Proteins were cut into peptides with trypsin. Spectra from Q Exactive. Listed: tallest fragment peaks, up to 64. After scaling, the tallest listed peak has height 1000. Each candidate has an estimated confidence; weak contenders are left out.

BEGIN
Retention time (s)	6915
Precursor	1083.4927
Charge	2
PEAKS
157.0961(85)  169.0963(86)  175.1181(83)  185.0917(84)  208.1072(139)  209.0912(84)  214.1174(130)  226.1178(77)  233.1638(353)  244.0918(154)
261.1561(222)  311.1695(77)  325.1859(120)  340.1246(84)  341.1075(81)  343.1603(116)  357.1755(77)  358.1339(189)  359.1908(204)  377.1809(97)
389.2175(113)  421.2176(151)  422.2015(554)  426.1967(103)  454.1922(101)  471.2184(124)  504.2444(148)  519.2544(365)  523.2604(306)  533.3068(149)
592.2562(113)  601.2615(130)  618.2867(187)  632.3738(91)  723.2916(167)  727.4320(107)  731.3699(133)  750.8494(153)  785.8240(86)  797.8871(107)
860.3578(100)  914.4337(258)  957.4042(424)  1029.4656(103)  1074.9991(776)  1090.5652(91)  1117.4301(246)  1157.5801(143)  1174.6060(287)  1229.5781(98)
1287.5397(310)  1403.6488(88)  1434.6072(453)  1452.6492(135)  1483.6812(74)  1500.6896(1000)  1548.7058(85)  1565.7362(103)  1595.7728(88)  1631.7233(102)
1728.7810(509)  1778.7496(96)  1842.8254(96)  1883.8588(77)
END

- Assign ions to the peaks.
  y1 +R 175.1181
y4 +NAY 523.2604
y7 +YLD 914.4337
y8 +D 1029.4656
y10 +SL 1229.5781
y12 +SS 1403.6488
y13 +P 1500.6896
y13++ 750.8494
b2 +[Gln->pyro-Glu]-QP 209.0912
b4 +VN 422.2015
b5 +P 519.2544
internal PVN 311.1695
internal LDN 343.1603

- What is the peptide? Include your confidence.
  [Gln->pyro-Glu]-QPVNPM[Oxidation]PSSSLDYLDNAYR
Reliability: 98%
Next best: n/a
Another precursor seems to contribute: FIQDNIFGIC[Carbamidomethyl]PHMTDDNK (2+), giving y2 261.1561, b3 389.2175, b4 504.2444, y5 592.2562, b5 618.2867, y6 723.2916, b6 731.3699, y7 860.3578, y8 957.4042, y9 1117.4301, y11 1287.5397, y12 1434.6072